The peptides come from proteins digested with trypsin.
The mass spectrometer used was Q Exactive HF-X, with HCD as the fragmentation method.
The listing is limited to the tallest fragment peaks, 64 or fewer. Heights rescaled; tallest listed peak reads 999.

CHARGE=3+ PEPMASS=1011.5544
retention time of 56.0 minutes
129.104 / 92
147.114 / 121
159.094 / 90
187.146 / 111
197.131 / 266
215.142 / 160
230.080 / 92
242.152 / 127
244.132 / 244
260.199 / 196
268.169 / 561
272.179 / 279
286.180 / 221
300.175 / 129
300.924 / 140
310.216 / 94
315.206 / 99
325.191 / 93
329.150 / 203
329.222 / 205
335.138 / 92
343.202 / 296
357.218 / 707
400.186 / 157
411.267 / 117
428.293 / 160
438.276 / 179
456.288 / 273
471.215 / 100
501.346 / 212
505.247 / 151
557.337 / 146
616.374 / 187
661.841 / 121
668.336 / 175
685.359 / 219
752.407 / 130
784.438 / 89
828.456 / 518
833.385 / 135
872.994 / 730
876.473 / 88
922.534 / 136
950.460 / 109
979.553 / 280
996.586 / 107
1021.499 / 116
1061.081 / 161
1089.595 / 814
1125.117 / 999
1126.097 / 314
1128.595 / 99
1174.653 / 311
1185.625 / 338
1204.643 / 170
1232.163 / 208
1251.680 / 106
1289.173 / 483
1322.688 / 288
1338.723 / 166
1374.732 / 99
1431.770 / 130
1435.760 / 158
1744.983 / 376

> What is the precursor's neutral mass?
Taking the proton mass 1.00728 off the m/z and then multiplying by 3 gives 3031.641 Da.

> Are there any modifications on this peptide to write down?
No, nothing to report.

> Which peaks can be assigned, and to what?
1125.12 y22++, 1089.60 y21++, 872.99 y17++, 357.22 b4, 268.17 b3-H2O, 828.46 y7, 1289.17 y25++, 1744.98 y17, 1185.63 y12, 1174.65 y23++, 343.20 internal TAAV, 1322.69 y13, 979.55 y19++, 456.29 b5, 197.13 b2-H2O, 244.13 internal TAA, 286.18 b3, 685.36 b7, 501.35 y4, 1232.16 y24++, 329.22 a4, 329.15 internal VND, 260.20 y2, 616.37 y5, 438.28 b5-H2O, 668.34 b7-NH3, 1338.72 y26++, 1061.08 y20++, 215.14 b2, 428.29 a5, 1435.76 y14, 400.19 internal AVND, 922.53 y18++, 300.18 y5-NH3++, 242.15 internal QI, 147.11 y1, 661.84 y13++, 187.15 y3++, 1128.60 y11, 310.22 internal VPI, 335.14 internal GYN, 129.10 y1-H2O, 230.08 internal ND

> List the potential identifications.
1. LTAAVNDVAGYNVPIVLHGGSGVPDDQILK | 99%

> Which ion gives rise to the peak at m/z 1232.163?
m/z 1232.163 is due to y24++, that is, the last 24 residues (DVAGYNVPIVLHGGSGVPDDQILK), charge 2+.

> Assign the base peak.
That peak, m/z 1125.117, is y22++: the last 22 residues (AGYNVPIVLHGGSGVPDDQILK), charge 2+.

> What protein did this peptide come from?
Class II fructose-1,6-bisphosphate aldolase (fba, A0AB35G136, Leuconostoc gelidum), residues 196 to 225 (shared; other genes: 1).